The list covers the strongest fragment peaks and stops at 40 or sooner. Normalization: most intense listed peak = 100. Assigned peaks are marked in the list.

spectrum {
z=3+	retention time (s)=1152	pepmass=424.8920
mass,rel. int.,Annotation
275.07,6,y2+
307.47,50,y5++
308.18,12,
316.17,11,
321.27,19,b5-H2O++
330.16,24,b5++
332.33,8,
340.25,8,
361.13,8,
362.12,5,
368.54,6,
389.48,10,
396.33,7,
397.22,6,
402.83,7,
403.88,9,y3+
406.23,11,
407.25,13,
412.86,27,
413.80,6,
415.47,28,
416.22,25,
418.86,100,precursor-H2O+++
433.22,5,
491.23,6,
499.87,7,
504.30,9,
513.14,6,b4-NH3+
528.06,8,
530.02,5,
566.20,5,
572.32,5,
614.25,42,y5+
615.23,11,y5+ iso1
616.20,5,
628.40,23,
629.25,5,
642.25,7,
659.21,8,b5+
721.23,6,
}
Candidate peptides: {"QKC[Carbamidomethyl]LEPLEQK": 0.95}
PTMs: carbamidomethylation on C3 | Molecular formula: C54H93N15O18S | Calculated mass: 1271.6544 Da | Precursor mass error: -0.2 ppm | Bond coverage: 3 of 9 | Order not shown by the fragments: Q1-E5, P6-L7, Q9-K10

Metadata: Sample conditions: run type: standard; material: synthetic tryptic peptide pool. The instrument was Orbitrap Fusion ETD, and the fragmentation method was CID. Fragment masses are of low resolution, good to about 0.5 m/z. No biological sample was used; the peptides were synthesised.